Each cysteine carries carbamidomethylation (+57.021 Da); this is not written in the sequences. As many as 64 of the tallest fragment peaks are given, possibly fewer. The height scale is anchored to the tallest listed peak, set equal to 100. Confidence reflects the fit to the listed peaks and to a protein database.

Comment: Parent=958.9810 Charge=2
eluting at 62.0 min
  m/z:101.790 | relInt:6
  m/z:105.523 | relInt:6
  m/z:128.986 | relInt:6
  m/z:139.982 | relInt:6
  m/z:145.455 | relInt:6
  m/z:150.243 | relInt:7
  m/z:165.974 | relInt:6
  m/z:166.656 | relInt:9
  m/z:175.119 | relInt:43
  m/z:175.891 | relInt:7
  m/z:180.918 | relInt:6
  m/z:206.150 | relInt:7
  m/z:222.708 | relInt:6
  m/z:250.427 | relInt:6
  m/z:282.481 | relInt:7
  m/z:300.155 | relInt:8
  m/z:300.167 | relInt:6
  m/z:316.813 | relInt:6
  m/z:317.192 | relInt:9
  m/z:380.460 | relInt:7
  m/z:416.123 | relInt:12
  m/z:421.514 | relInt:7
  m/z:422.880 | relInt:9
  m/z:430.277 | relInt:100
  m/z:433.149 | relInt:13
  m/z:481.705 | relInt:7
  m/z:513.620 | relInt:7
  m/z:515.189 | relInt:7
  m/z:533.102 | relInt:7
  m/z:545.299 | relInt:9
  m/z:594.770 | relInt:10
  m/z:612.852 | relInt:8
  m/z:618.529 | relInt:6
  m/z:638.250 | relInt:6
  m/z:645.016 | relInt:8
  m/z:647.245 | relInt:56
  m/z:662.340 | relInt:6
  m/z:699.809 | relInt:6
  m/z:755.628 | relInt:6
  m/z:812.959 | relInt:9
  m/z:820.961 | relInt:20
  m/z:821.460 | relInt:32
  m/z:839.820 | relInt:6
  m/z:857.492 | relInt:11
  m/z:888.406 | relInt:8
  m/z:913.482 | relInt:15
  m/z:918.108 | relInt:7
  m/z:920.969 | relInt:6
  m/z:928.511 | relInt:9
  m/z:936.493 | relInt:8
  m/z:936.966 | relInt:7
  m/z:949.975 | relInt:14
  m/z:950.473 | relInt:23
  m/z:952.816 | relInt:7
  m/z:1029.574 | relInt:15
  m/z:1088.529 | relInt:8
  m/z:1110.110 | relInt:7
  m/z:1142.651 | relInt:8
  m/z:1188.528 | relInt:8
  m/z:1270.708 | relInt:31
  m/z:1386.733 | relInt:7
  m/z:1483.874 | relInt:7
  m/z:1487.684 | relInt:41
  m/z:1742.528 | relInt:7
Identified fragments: 430.277 -> y4, 175.119 -> y1, 1487.684 -> b13, 821.460 -> y15^2+, 950.473 -> precursor-NH3^2+, 1029.574 -> y10, 949.975 -> precursor-H2O^2+, 857.492 -> y8, 594.770 -> b10^2+, 545.299 -> y5, 928.511 -> y9, 317.192 -> y3, 300.155 -> int LAD, 888.406 -> b7, 1142.651 -> y11, 1188.528 -> b10, 1386.733 -> y13, 300.167 -> y3-NH3
Suggested sequence: CDRVDQ(deam)LTAQLADLAAR (0.85); or CDR(cit)VDQLTAQLADLAAR (0.10)
Formula: C78H133N25O29S
Calculated monoisotopic mass: 1915.9422 Da
Precursor mass error: +2.7 ppm
Matched intensity: 46%
Bonds covered: 11 of 16
Protein: Vinculin (VCL, P18206)
Order not fixed by the main ion series: C1-D2, R3-V4, D5-Q6, L11-A12

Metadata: Species: Homo sapiens. Conditions of this sample: clinical group: histologically normal; time: adult; material: esophagus; extract: basic reversed-phase peptide fractionation; method: basic reversed-phase fractionation, LTQ Orbitrap Velos; fraction: 21. Proteins were digested with trypsin. Fragmentation was carried out by HCD.